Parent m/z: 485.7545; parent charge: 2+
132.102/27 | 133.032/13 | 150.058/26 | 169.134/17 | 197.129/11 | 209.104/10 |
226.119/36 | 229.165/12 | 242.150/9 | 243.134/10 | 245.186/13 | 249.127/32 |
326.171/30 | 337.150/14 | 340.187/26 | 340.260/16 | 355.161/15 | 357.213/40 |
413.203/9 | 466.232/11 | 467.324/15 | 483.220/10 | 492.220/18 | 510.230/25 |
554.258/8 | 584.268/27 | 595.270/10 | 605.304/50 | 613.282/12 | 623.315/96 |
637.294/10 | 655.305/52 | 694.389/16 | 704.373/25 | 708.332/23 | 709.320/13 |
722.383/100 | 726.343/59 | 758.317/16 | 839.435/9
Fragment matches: y1 (150.058), b2 (209.104), y2 (249.127), b5-H2O (492.220), b5 (510.230), b6-H2O (605.304), b6 (623.315), a7 (694.389), b7-H2O (704.373), b7 (722.383)
Top candidate: HAEATIVVM - 0.99
Modified residues: none
Calculated mass: 969.4954 Da
Mass error: -0.9 ppm
Matched intensity: 41%
Cleavages seen: 5 of 8
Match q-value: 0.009

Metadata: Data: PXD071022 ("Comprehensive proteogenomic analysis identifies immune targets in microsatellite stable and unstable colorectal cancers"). The sample material stems from Homo sapiens. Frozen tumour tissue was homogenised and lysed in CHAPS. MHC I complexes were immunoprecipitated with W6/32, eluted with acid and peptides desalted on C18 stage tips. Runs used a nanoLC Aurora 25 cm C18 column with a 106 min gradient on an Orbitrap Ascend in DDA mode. Digestion enzyme: none used. The spectra were recorded on Orbitrap Ascend.